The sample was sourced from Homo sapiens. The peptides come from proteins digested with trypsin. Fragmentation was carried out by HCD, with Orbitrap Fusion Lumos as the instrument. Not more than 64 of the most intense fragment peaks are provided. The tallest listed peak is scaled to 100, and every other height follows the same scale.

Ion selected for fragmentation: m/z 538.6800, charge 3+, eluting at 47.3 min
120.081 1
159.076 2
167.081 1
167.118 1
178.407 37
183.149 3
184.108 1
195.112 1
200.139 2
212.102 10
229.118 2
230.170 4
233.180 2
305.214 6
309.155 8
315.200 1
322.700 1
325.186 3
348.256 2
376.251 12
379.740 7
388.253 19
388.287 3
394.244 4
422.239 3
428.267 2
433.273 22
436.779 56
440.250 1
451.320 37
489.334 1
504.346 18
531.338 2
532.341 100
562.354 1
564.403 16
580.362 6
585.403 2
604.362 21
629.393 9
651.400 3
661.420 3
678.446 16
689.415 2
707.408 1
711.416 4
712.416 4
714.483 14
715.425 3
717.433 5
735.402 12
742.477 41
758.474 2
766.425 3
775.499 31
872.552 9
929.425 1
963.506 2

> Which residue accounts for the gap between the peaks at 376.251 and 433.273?
Peak-to-peak difference 57.022; matches glycine (G), residue mass 57.021.

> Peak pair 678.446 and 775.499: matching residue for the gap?
Gap of 97.053 observed, consistent with residue mass 97.053 for proline (P).

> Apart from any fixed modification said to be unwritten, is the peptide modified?
Yes, a TMTpro tag on the N-terminus and a TMTpro tag on K10.

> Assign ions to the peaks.
451.320 = y1 +K(+304.21) | 564.403 = y2 +L | 678.446 = y3 +N | 775.499 = y4 +P | 388.253 = y4++ | 872.552 = y5 +P | 436.779 = y5++ | 376.251 = b1 +(+304.21)-A | 433.273 = b2 +G | 532.341 = b3 +V | 629.393 = b4 +P | 742.477 = b5 +L | 661.420 = y3-NH3 | 758.474 = y4-NH3 | 379.740 = y4-NH3++ | 428.267 = y5-NH3++ | 348.256 = a1 | 504.346 = a3 | 714.483 = a5 | 167.118 = internal PP-CO | 184.108 = internal PN-CO | 195.112 = internal PP | 212.102 = internal PN | 309.155 = internal PPN | 325.186 = internal PNL | 422.239 = internal LPPN | 305.214 = intact tag

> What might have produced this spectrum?
(+304.21)-AGVPLPPNLK(+304.21)
How sure: 0.99

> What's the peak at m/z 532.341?
The identity of the m/z 532.341 peak is b3: the first 3 residues (AGV), charge 1+.

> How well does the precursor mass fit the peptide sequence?
By calculation the m/z is 538.6793, which means an error of +1.2 ppm.

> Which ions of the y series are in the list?
y1, y2, y3, y4 and y5.

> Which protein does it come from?
Protein SON (SON, P18583), residues 2073 to 2082.